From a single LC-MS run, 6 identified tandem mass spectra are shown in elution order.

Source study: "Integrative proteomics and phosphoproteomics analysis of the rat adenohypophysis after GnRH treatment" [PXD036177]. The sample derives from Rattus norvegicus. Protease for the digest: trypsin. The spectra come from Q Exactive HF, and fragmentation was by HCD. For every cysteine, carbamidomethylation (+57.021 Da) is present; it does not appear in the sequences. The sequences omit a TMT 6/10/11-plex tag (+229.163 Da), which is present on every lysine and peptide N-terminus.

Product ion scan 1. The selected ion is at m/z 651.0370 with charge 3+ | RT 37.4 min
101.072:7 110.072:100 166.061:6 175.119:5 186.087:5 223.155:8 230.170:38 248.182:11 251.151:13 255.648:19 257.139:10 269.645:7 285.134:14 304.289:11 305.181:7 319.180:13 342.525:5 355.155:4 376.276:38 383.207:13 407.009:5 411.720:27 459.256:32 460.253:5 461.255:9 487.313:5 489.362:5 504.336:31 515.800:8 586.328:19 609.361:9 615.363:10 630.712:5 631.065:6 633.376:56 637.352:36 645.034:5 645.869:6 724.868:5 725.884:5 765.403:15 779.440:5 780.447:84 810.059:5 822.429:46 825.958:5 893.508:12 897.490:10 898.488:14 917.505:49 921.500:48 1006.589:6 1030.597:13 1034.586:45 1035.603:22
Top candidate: GD[Dehydrated]GPVQGVIHFEQK
How sure: 0.85
Other candidates: other (0.15)
Mass error: +8.3 ppm | Explained intensity: 75% | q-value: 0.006
Peak assignments:
376.276  y1
504.336  y2
633.376  y3
780.447  y4
917.505  y5
459.256  y5²⁺
1030.597  y6
515.800  y6²⁺
637.352  b5
822.429  b7
921.500  b8
1034.586  b9
586.328  b10²⁺
487.313  y2-NH3
615.363  y3-H2O
609.361  a5
893.508  a8
1006.589  a9
645.034  parent-H2O³⁺
186.087  int QG
223.155  int IH-CO
251.151  int IH
257.139  int HF-CO
285.134  int HF
101.072  Imm-Q
110.072  Imm-H
230.170  tag ion

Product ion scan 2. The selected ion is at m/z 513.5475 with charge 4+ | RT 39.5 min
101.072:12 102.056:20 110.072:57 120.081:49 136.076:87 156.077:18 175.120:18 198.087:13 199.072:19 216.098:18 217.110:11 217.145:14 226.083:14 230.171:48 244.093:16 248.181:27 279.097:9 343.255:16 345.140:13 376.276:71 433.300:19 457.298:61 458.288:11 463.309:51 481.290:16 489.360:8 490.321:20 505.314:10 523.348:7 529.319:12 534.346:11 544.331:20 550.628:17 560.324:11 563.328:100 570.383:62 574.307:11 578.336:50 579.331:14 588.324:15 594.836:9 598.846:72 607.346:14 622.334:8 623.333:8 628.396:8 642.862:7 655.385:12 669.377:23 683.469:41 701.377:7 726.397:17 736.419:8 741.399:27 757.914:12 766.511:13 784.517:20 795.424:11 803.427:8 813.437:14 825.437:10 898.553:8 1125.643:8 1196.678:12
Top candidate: RLEPVVSDAIYDSK via the M+1 peak
How sure: 0.98
Other candidates: none
Explained intensity: 40% | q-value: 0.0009 | From protein: Nuclear factor NF-kappa-B p105 subunit (Nfkb1, Q63369)
Peak assignments:
376.276  y1
463.309  y2
578.336  y3
741.399  y4
628.396  b3
1125.643  b8
563.328  b8²⁺
1196.678  b9
598.846  b9²⁺
655.385  b10²⁺
560.324  y3-H2O
102.056  Imm-E
136.076  Imm-Y
230.171  tag ion

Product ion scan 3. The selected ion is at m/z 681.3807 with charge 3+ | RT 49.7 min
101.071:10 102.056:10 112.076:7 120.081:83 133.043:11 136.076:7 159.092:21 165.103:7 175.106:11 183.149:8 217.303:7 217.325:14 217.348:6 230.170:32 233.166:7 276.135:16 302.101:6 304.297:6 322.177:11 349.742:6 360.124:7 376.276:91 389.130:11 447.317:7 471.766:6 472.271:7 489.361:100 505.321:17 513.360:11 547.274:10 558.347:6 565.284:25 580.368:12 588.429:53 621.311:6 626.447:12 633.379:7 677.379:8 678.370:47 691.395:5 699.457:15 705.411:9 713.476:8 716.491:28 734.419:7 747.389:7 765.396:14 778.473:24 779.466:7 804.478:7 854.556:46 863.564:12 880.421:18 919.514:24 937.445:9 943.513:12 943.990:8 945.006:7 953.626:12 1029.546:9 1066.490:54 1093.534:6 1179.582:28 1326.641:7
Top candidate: DGYISN[Deamidated]GELFQVLK
How sure: 0.99
Other candidates: none
Mass error: +3.2 ppm | Explained intensity: 62% | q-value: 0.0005
Peak assignments:
376.276  y1
489.361  y2
588.429  y3
716.491  y4
863.564  y5
565.284  b3
678.370  b4
765.396  b5
880.421  b6
937.445  b7
1066.490  b8
1179.582  b9
1326.641  b10
699.457  y4-NH3
547.274  b3-H2O
747.389  b5-H2O
276.135  int FQ
302.101  int N[Deamidated]GE
389.130  int SN[Deamidated]GE
101.071  Imm-Q
102.056  Imm-E
120.081  Imm-F
136.076  Imm-Y
230.170  tag ion

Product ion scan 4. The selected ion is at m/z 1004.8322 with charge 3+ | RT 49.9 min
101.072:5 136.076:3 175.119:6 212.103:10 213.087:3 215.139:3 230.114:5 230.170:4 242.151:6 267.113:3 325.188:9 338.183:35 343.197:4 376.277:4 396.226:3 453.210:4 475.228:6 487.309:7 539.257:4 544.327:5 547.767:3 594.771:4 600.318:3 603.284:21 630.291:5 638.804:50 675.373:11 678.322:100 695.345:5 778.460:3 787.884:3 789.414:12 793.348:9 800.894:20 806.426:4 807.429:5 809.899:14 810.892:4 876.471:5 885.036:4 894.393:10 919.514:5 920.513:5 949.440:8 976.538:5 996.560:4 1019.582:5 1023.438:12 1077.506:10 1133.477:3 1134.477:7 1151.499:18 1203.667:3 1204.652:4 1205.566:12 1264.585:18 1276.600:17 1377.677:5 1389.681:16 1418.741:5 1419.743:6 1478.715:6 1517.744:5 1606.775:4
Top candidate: GSLGMNCQQALQTLIQETDP[Oxidation]GADYR via the M+1 peak
How sure: 0.90
Other candidates: none
Explained intensity: 28% | From protein: Golgi apparatus protein 1 (Glg1, Q62638)
Peak assignments:
175.119  y1
338.183  y2
453.210  y3
487.309  b3
544.327  b4
675.373  b5
789.414  b6
949.440  b7
1077.506  b8
1205.566  b9
1276.600  b10
1389.681  b11
1517.744  b12
325.188  int LQT-H2O
343.197  int LQT
101.072  Imm-Q
136.076  Imm-Y
230.170  tag ion

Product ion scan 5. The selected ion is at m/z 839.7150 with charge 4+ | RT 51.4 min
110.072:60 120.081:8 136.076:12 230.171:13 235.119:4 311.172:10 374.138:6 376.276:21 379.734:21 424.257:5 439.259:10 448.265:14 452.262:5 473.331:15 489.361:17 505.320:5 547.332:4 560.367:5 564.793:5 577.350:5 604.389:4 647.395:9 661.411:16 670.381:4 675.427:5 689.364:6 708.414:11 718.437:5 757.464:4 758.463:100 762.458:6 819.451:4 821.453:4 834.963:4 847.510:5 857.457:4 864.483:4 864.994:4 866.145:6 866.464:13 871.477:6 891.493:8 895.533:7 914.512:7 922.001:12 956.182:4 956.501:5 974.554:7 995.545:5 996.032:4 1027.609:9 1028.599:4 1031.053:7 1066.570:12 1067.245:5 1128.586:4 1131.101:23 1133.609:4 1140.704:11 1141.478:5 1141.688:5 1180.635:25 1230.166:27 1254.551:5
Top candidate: TYTIYQELEKDFAAEVVHPGDLK via the M+2 peak
How sure: 0.99
Other candidates: none
Explained intensity: 68% | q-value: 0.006 | From protein: Tyrosine--tRNA ligase, cytoplasmic (Yars1, Q4KM49)
Peak assignments:
376.276  y1
489.361  y2
604.389  y3
661.411  y4
758.463  y5
379.734  y5²⁺
895.533  y6
448.265  y6²⁺
547.332  y8²⁺
708.414  b4
871.477  b5
1128.586  b7
864.483  b10²⁺
922.001  b11²⁺
995.545  b12²⁺
1031.053  b13²⁺
1066.570  b14²⁺
1131.101  b15²⁺
1180.635  b16²⁺
1230.166  b17²⁺
866.145  b18³⁺
439.259  y6-H2O²⁺
834.963  parent-NH3⁴⁺
235.119  int HP
110.072  Imm-H
120.081  Imm-F
136.076  Imm-Y
230.171  tag ion

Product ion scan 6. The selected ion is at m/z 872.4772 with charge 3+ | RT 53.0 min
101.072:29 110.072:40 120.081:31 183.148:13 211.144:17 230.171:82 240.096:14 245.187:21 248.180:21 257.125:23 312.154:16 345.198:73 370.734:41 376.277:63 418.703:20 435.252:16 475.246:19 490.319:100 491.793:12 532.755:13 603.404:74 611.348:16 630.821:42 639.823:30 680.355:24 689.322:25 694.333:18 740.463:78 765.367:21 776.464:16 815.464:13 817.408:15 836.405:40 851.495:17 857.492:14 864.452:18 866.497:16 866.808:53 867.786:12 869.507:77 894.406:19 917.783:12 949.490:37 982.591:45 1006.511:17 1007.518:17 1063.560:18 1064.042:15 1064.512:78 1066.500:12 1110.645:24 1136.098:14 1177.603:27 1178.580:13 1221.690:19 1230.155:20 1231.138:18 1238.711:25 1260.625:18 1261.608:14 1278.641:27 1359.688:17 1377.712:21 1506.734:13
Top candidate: N[Deamidated]ENTFLDLTVQQIEHLNK
How sure: 0.98
Other candidates: none
Mass error: +3.4 ppm | Explained intensity: 71% | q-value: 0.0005 | From protein: UTP--glucose-1-phosphate uridylyltransferase (Ugp2, A0A9K3Y8H8)
Peak assignments:
376.277  y1
490.319  y2
603.404  y3
740.463  y4
370.734  y4²⁺
869.507  y5
435.252  y5²⁺
982.591  y6
491.793  y6²⁺
1110.645  y7
1238.711  y8
776.464  y11²⁺
1136.098  y17²⁺
345.198  b1
689.322  b4
836.405  b5
949.490  b6
1064.512  b7
1177.603  b8
1278.641  b9
1377.712  b10
1063.560  b16²⁺
851.495  y5-H2O
1221.690  y8-NH3
611.348  y8-NH3²⁺
1260.625  b9-H2O
1261.608  b9-NH3
1359.688  b10-H2O
866.808  parent-NH3³⁺
257.125  int QQ
101.072  Imm-Q
110.072  Imm-H
120.081  Imm-F
230.171  tag ion